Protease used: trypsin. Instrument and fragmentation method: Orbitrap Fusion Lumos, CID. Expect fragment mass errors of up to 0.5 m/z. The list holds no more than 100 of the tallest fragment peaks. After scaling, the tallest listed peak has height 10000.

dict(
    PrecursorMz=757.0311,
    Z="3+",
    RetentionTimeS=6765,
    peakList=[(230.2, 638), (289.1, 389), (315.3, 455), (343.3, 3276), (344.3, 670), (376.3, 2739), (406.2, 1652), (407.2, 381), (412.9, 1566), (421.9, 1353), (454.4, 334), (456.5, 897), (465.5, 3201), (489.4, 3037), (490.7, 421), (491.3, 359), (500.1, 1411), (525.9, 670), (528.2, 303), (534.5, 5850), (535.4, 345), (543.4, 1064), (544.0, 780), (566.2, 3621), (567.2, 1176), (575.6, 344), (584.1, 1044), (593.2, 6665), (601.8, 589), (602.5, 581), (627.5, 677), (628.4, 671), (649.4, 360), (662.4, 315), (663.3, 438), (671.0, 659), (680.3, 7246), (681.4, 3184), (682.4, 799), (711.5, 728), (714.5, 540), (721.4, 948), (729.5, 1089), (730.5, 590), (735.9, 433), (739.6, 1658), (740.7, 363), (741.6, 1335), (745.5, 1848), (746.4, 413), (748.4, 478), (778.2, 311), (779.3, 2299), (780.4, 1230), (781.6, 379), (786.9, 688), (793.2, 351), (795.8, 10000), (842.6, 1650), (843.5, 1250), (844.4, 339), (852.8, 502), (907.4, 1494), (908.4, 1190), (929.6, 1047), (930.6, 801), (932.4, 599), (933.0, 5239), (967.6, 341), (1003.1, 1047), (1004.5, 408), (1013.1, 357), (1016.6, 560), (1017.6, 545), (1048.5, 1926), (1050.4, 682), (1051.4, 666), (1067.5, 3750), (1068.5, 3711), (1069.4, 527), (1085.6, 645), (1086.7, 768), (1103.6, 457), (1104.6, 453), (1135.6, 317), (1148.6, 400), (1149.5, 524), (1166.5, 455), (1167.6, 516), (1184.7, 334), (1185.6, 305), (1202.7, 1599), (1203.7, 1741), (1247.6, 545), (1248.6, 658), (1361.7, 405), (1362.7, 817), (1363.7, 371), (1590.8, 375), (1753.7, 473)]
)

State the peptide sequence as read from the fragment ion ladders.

The precursor at m/z 757.0311, charge 3+, has a neutral mass of 2268.071 Da.

The y ladder begins at 19.018 (water plus a proton) and is read from the C-terminus:
y 406.2: +387.2 = a gap of unknown composition
y 566.2: +160.0 = C(+57.02)
y 680.3: +114.1 = N
y 779.3: +99.0 = V
y 907.4: +128.1 = Q
y 1067.5: +160.1 = C(+57.02)
y 1166.5: +99.0 = V
Mass difference, last y ion to MH+: 1102.6 = a gap of unknown composition

b series from the N-terminal end, starting value H+ (1.007):
b1 343.3: +342.3 = L/I with the terminal +229.16
b 729.5: +386.2 = a gap of unknown composition
b 842.6: +113.1 = L/I
b 929.6: +87.0 = S
b 1016.6: +87.0 = S
b 1103.6: +87.0 = S
b 1202.7: +99.1 = V
b 1362.7: +160.0 = C(+57.02)

Together the steps give [+229.1629]-L(386.2 Da)LSSSVC[+57.0215]QVNC[+57.0215](387.2 Da), with each open stretch written as its mass. L = Leu or Ile.

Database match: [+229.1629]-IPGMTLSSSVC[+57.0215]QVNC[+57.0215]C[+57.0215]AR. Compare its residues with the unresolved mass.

386.2: PGMT, 386.162 by calculation
387.2: C[+57.0215]AR, 387.169 by calculation
The whole peptide comes to 2268.069 Da, against 2268.071 measured.

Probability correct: 0.99
Ion assignments: 315.3: a1 | 343.3: b1 | 406.2: y3 | 407.2: y3+i | 421.9: b6²⁺ | 454.4: y7²⁺ | 465.5: b7²⁺ | 534.5: y8²⁺ | 543.4: b9-H2O²⁺ | 566.2: y4 | 567.2: y4+i | 584.1: y9²⁺ | 593.2: b10-H2O²⁺ | 627.5: y10²⁺ | 663.3: y5-NH3 | 671.0: y11²⁺ | 680.3: y5 | 681.4: y5+i | 711.5: b5-H2O | 714.5: y12²⁺ | 729.5: b5 | 730.5: b5+i | 779.3: y6 | 780.4: y6+i | 795.8: b13²⁺ | 842.6: b6 | 907.4: y7 | 929.6: b7 | 1016.6: b8 | 1048.5: b17²⁺ | 1050.4: y8-NH3 | 1067.5: y8 | 1085.6: b9-H2O | 1103.6: b9 | 1149.5: y9-NH3 | 1166.5: y9 | 1184.7: b10-H2O | 1185.6: b10-H2O+i | 1202.7: b10 | 1362.7: b11 | 1363.7: b11+i